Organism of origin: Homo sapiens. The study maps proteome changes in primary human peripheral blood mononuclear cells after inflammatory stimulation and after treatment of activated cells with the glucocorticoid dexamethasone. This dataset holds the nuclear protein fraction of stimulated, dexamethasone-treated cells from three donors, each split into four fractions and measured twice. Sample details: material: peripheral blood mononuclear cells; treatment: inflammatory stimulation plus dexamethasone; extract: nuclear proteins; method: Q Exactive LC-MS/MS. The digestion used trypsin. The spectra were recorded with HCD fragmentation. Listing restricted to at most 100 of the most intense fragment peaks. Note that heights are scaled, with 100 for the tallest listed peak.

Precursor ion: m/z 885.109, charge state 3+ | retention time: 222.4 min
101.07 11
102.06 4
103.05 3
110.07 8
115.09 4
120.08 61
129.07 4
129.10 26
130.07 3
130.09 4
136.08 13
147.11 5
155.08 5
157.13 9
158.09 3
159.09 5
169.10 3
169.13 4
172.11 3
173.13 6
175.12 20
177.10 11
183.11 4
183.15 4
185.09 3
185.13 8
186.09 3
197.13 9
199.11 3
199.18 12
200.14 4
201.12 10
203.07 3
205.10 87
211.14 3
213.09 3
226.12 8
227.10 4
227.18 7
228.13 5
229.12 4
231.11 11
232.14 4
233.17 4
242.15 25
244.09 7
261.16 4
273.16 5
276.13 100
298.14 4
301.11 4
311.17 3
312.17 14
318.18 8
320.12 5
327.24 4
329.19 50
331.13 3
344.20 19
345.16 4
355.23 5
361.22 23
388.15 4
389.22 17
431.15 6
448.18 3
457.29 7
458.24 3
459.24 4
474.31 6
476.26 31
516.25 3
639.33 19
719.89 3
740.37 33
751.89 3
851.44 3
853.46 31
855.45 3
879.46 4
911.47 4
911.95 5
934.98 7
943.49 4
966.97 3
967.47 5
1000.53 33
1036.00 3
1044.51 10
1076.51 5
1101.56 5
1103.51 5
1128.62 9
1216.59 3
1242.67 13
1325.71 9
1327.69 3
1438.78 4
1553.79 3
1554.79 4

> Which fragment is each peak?
175.12 (y1 +R); 232.14 (y2 +G); 329.19 (y3 +P); 476.26 (y4 +F); 639.33 (y5 +Y); 740.37 (y6 +T); 853.46 (y7 +L); 1000.53 (y8 +F); 1128.62 (y9 +K); 1242.67 (y10 +N); 751.89 (y12++ +LM[+15.9949]); 1076.51 (y18++); 205.10 (b2 +FG); 276.13 (b3 +A); 389.22 (b4 +L); 158.09 (y1-NH3); 312.17 (y3-NH3); 459.24 (y4-NH3); 1325.71 (y11-CH4SO); 1438.78 (y12-CH4SO); 719.89 (y12-CH4SO++); 966.97 (y16-NH3++); 1044.51 (y18-CH4SO++); 177.10 (a2); 361.22 (a4); 129.07 (internal-GA); 155.08 (internal-PG); 157.13 (internal-AL-CO); 173.13 (internal-LS-CO); 183.11 (internal-LS-H2O); 185.13 (internal-AL); 186.09 (internal-QG); 199.18 (internal-LL-CO); 201.12 (internal-LS); 203.07 (internal-SD); 227.18 (internal-LL); 229.12 (internal-DL); 233.17 (internal-FL-CO); 242.15 (internal-GAL); 244.09 (internal-DQ); 261.16 (internal-FL); 301.11 (internal-DQG); 320.12 (internal-GFD); 331.13 (internal-SDQ); 355.23 (internal-GALL); 388.15 (internal-SDQG); 448.18 (internal-DQGF); 101.07 (immonium Q); 120.08 (immonium F); 136.08 (immonium Y); 967.47 (y16-NH3++ M+1)

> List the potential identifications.
FGALLSDQGFDLM[+15.9949]NKFLTYFPGR
P(correct): 0.99
Runners-up: none

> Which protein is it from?
Cyclin-dependent kinase 11A (CDK11A, Q9UQ88), residues 676 to 698; the same sequence is also encoded elsewhere (other genes: 1).